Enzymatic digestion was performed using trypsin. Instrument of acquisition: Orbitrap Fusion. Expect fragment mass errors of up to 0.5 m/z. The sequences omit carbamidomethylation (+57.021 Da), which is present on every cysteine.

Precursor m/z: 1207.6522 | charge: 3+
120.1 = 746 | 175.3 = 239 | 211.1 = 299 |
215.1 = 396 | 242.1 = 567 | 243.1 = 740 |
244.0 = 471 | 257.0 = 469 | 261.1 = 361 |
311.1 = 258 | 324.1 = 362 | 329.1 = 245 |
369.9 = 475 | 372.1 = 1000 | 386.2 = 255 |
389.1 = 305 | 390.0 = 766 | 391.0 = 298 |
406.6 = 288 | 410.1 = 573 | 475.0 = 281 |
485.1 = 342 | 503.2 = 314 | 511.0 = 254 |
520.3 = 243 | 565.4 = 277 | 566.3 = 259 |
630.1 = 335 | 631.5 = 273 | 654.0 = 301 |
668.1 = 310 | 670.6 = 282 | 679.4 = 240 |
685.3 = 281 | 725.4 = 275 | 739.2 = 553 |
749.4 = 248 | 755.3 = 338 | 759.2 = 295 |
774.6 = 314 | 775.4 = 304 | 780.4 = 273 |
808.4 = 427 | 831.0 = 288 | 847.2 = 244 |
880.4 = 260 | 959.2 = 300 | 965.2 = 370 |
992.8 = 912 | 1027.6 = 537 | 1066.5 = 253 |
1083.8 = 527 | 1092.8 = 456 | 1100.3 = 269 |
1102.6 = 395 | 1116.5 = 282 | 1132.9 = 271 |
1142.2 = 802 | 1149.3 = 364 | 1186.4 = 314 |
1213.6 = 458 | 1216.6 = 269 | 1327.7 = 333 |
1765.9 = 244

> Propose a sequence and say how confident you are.
EIFLQQPILLELEAPLIICGDIHGQYTDLLR
Reliability: confident, 99%

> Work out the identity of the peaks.
120.1 (imm F) | 175.3 (y1) | 215.1 (a2) | 243.1 (b2) | 372.1 (b3-H2O) | 390.0 (b3) | 485.1 (b4-H2O or b8^2) | 503.2 (b4) | 631.5 (b5) | 759.2 (b6) | 780.4 (y6) | 831.0 (y14^2) | 847.2 (y22^3) | 965.2 (y8) | 992.8 (y17^2) | 1092.8 (y19^2) | 1102.6 (y9) | 1149.3 (y20^2) | 1213.6 (y21^2)

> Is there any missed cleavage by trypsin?
Missed sites: 0.

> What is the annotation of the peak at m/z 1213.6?
m/z 1213.6 is labelled y21^2, which refers to the last 21 residues (ELEAPLIICGDIHGQYTDLLR), charge 2+.

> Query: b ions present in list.
b2, b3, b4, b5 and b6.